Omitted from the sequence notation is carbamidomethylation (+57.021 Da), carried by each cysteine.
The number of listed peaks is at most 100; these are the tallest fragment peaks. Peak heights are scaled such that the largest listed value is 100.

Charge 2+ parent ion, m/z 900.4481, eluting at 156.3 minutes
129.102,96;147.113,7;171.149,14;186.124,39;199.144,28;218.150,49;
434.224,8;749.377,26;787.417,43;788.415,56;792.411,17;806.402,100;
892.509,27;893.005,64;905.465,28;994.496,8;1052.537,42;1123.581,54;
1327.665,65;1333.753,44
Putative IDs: {"TDAGKGFAFVGPAFTDAK": 0.99}
PTMs: none | Monoisotopic mass: 1798.8890 Da | Error: -4.1 ppm | Share of listed intensity explained: 66% | Bonds covered: 10 of 17 | Source protein: Lysine / arginine / ornithine ABC transporter-periplasmic binding protein (argT, Q88EH7) | Residues: 192-209 | Taxon: Pseudomonas putida | Measured neutral mass: 1798.882 Da
Peak assignments: y1-H2O at 129.102, y1 at 147.113, int(GK) at 186.124, y2 at 218.150, y4 at 434.224, y7 at 749.377, y16(2+) at 792.411, y8 at 806.402, y9 at 905.465, b10 at 994.496, y10 at 1052.537, y11 at 1123.581, y13 at 1327.665

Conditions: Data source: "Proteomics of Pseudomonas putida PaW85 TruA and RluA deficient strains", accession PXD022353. Organism of origin: Pseudomonas putida KT2440. Sample details: strain: PaW85 (KT2440 isogenic); material: whole cells; genotype: rluA deletion; medium: M9 glucose + casamino acids; time: mid-log phase. Digestion enzyme: trypsin. Instrument | LTQ Orbitrap XL.